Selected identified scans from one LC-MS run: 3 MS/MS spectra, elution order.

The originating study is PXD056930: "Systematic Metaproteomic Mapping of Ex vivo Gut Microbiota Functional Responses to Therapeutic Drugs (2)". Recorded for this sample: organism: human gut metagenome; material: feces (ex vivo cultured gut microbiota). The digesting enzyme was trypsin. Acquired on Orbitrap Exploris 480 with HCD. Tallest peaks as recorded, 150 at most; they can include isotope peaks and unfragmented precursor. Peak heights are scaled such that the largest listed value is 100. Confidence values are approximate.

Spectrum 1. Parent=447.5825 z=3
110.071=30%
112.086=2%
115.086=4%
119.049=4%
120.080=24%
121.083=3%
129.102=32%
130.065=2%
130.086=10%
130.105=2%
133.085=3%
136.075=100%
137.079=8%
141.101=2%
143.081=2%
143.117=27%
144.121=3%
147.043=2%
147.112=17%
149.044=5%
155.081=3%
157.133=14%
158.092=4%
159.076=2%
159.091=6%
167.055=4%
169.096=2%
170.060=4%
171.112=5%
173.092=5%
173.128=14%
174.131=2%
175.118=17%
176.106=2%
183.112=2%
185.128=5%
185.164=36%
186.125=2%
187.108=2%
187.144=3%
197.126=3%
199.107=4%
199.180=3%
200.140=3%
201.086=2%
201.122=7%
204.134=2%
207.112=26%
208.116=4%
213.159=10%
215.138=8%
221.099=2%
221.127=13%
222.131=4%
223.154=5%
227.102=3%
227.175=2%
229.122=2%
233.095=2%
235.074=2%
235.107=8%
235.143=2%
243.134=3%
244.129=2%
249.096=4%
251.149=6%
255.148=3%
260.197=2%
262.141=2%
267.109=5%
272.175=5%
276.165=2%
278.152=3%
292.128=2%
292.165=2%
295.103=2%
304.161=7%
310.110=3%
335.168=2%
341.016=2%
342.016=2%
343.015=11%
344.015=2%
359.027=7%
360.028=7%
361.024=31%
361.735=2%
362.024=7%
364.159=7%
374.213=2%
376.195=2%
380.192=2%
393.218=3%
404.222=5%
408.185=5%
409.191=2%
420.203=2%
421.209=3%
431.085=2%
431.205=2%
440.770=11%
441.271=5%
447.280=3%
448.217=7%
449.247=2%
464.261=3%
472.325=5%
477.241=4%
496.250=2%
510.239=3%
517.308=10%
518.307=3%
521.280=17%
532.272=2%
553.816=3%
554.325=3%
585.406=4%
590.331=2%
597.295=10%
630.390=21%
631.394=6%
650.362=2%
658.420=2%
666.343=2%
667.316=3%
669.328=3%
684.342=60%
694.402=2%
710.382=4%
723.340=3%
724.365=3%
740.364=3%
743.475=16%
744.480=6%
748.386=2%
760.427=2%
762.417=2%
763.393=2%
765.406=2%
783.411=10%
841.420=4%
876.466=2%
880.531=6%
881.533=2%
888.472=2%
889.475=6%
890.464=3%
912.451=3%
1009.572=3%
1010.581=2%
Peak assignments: 110.071: immonium H, 112.086: immonium R-NH3, 136.075: immonium Y, 137.079: immonium Y isotope, 158.092: y1-NH3, 175.118: y1, 207.112: a2, 208.116: a2 isotope, 235.107: b2, 276.165: y2, 304.161: a3, 364.159: PEH internal, 380.192: EHL internal, 404.222: y3, 440.770: y7 2+, 441.271: y7 2+ isotope, 477.241: PEHL internal, 517.308: y4, 518.307: y4 isotope, 553.816: y9 2+, 590.331: PEHLI internal, 630.390: y5, 631.394: y5 isotope, 743.475: y6, 744.480: y6 isotope, 880.531: y7, 881.533: y7 isotope, 1009.572: y8, 1010.581: y8 isotope
Sequence: YAPEHLIIQTR (99%)
Modified residues: none
Bonds covered: 9 of 10

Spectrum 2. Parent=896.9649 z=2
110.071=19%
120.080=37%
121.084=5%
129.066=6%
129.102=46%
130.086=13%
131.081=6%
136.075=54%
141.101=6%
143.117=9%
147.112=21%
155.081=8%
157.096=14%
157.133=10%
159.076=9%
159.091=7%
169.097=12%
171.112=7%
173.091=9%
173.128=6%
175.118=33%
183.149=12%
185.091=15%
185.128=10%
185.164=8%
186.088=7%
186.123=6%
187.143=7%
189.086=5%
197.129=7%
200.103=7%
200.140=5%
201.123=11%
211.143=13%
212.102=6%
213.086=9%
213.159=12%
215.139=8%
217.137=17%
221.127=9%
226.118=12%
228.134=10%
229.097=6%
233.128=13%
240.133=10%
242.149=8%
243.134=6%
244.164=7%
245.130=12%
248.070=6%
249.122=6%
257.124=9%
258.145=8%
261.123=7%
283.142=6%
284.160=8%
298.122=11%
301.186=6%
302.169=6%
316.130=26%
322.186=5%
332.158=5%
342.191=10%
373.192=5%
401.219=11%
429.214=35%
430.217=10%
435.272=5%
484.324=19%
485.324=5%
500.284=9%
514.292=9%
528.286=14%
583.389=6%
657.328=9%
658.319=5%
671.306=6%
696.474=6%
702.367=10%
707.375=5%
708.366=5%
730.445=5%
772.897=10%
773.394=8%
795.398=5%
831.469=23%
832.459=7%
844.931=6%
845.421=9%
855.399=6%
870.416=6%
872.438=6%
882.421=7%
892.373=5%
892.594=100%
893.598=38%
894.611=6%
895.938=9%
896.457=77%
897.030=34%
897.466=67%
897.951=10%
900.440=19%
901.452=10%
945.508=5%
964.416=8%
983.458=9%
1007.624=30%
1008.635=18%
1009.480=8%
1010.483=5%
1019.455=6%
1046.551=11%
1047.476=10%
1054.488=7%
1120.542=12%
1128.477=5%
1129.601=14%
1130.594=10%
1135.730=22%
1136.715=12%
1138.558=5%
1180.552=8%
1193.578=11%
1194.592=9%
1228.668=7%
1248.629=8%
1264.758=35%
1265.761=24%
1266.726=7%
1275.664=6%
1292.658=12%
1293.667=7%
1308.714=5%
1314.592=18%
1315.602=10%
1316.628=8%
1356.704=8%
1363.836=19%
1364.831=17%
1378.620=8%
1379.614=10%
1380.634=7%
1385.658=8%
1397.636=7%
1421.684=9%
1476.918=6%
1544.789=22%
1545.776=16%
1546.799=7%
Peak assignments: 120.080: immonium F, 121.084: immonium F isotope, 175.118: y1, 217.137: a2, 245.130: b2, 322.186: y2, 373.192: b3, 435.272: y3, 831.469: y7, 945.508: y8, 1046.551: y9, 1193.578: y10, 1292.658: y11, 1293.667: y11 isotope
Sequence: MLQQVM[Oxidation]TNPGEIIFR (90%)
Modified residues: oxidation on M6
Bonds covered: 10 of 14

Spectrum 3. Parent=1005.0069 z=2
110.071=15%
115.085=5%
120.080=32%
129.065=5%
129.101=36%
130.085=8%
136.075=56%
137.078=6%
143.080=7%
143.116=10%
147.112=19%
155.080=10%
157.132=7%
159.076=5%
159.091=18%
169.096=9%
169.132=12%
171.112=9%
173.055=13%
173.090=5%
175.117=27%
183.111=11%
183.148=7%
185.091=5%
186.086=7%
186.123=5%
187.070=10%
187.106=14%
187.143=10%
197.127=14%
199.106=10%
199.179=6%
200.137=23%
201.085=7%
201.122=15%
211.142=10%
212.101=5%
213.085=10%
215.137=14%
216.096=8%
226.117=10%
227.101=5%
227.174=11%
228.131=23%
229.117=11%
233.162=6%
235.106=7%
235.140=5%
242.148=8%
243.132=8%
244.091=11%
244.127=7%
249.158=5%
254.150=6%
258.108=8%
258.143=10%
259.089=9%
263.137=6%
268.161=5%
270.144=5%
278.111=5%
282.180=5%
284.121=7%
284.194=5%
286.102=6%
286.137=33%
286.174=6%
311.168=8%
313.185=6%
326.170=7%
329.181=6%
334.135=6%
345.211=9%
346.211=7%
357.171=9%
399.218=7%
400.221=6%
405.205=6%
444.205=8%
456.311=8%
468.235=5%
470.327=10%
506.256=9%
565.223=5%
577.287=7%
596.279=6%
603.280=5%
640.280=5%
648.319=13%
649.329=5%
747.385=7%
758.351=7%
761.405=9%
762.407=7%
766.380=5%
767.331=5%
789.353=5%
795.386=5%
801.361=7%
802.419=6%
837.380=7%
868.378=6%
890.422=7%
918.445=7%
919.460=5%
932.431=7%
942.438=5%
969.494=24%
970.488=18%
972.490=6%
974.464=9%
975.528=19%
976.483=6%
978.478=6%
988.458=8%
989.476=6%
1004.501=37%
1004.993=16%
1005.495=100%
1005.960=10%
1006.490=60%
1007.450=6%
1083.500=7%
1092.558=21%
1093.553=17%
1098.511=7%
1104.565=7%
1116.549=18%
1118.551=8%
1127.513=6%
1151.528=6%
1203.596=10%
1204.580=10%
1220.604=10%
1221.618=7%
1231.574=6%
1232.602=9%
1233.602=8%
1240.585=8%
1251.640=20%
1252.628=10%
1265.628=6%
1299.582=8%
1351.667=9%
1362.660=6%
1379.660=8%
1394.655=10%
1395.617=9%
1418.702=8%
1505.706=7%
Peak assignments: 120.080: immonium F, 129.101: y1-H2O, 130.085: y1-NH3, 147.112: y1, 159.091: immonium W, 186.123: y2-H2O, 187.106: y2-NH3, 200.137: a2, 228.131: b2, 311.168: b3-H2O, 329.181: b3, 444.205: b4, 506.256: y5, 577.287: y6, 648.319: y7, 758.351: b6, 761.405: y8, 762.407: y8 isotope, 975.528: y10, 1004.993: parent 2+, 1104.565: y11, 1251.640: y12, 1362.660: y13-NH3
Sequence: NLTDWQFETILAANSTGK (99%)
Modified residues: none
Bonds covered: 11 of 17